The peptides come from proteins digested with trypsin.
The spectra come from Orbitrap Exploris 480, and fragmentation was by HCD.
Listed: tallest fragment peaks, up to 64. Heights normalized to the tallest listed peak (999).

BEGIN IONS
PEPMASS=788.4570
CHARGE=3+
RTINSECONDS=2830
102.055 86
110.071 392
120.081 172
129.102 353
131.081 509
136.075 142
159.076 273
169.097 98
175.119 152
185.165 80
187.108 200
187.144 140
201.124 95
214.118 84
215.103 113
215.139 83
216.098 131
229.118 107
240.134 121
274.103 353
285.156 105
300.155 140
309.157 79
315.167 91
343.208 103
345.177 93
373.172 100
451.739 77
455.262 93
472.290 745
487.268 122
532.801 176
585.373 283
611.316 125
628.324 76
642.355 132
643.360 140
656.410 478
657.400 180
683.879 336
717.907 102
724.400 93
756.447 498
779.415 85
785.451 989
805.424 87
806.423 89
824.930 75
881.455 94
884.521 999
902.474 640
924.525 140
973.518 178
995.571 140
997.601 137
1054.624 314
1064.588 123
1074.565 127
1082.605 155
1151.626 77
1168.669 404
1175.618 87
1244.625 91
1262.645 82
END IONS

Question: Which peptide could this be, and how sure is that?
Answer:
  VGLKMNLPAASLNGLVEALPSLR	99%

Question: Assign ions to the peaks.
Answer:
y8 884.52
y7 785.45
y4 472.29
AS-CO internal 131.08
b7 756.45
y6 656.41
y11 1168.67
a2 129.10
b14++ 683.88
y10 1054.62
y5 585.37
AS internal 159.08
b11-H2O++ 532.80
b11 1082.61
y1 175.12
b10 995.57
VEA internal 300.16
b9 924.53
b6 643.36
y9 997.60
b11-H2O 1064.59
LKMN internal 487.27
PAA internal 240.13
VE internal 229.12
LNG internal 285.16
PA internal 169.10
SL internal 201.12
y4-NH3 455.26
SLN internal 315.17
imm(E) 102.06

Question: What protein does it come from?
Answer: ATP phosphoribosyltransferase (hisG, B2UR48), residues 220 to 242.

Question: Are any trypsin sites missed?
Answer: The count is 1, after K4.

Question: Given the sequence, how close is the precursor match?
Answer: Calc. m/z 788.4542, error +3.6 ppm.